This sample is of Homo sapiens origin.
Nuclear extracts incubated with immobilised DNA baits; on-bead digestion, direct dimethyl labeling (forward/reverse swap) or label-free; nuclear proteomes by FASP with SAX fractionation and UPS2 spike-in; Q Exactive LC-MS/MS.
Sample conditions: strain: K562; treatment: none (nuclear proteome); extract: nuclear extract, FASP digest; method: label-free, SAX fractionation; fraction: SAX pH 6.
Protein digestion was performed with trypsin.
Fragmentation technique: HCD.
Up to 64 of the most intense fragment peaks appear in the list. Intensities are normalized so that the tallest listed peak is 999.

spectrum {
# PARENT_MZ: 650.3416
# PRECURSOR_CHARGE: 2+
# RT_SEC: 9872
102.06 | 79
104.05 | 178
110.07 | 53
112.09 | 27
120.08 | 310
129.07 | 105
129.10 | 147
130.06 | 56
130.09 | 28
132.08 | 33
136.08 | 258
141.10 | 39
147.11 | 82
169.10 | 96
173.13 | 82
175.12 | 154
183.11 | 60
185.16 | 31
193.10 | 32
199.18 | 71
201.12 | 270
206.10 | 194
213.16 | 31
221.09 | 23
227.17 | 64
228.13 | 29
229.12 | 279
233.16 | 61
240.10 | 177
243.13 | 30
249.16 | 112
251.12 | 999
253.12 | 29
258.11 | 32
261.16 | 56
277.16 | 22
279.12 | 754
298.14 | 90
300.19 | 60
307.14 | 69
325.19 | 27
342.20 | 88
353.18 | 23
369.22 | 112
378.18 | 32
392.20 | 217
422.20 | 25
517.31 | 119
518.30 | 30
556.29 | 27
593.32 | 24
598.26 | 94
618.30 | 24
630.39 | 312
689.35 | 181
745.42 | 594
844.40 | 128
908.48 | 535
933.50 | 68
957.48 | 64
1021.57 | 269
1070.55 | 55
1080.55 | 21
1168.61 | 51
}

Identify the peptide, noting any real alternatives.
1) MFLYN(+0.98)LTLQR (confident, 99%)

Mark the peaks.
104.05 is M immonium, 112.09 is R-NH3 immonium, 120.08 is F immonium, 136.08 is Y immonium, 175.12 is y1, 201.12 is int. N(+0.98)L-CO, 229.12 is int. N(+0.98)L, 233.16 is int. FL-CO, 249.16 is int. LY-CO, 251.12 is a2, 261.16 is int. FL, 277.16 is int. LY, 279.12 is b2, 392.20 is b3, 517.31 is y4, 630.39 is y5, 745.42 is y6, 908.48 is y7, 1021.57 is y8

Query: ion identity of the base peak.
m/z 251.12 = a2; the first 2 residues (MF), charge 1+, minus CO.

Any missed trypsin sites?
No, none.

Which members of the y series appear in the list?
y1, y4, y5, y6, y7 and y8.

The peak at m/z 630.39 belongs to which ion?
The annotation at m/z 630.39 is y5, which stands for the last 5 residues (LTLQR), charge 1+.